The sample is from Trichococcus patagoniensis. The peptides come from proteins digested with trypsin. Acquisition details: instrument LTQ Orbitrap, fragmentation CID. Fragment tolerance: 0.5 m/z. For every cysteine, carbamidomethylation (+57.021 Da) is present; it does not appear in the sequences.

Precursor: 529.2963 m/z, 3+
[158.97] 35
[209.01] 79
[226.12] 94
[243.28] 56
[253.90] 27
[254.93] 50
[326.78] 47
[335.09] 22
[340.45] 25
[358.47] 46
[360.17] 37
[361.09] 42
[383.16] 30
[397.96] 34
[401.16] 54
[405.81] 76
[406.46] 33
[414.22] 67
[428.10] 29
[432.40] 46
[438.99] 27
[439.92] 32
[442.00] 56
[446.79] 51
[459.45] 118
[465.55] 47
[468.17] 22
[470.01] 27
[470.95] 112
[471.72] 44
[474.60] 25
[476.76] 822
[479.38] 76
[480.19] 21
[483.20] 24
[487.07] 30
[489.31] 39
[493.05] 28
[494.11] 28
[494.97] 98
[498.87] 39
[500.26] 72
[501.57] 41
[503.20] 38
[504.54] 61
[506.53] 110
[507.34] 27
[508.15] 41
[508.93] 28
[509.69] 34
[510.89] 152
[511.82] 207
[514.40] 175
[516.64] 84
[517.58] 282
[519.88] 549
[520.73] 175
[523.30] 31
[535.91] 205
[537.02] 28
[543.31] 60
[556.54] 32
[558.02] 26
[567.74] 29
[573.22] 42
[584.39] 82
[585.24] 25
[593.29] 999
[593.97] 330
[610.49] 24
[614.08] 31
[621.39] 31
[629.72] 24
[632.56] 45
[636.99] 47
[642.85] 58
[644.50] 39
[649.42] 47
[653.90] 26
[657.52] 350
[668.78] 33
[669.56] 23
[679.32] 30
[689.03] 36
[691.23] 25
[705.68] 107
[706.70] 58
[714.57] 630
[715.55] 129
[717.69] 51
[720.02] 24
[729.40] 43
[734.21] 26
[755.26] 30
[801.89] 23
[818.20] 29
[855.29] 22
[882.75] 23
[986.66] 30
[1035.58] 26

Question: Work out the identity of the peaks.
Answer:
ion	m/z
b9²⁺	459.45
y12³⁺	476.76
y9²⁺	535.91
y10-H2O²⁺	584.39
y10²⁺	593.29
y11²⁺	657.52
y12²⁺	714.57

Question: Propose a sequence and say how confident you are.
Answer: SANKDSTNVIKRPR [near certain, 99%]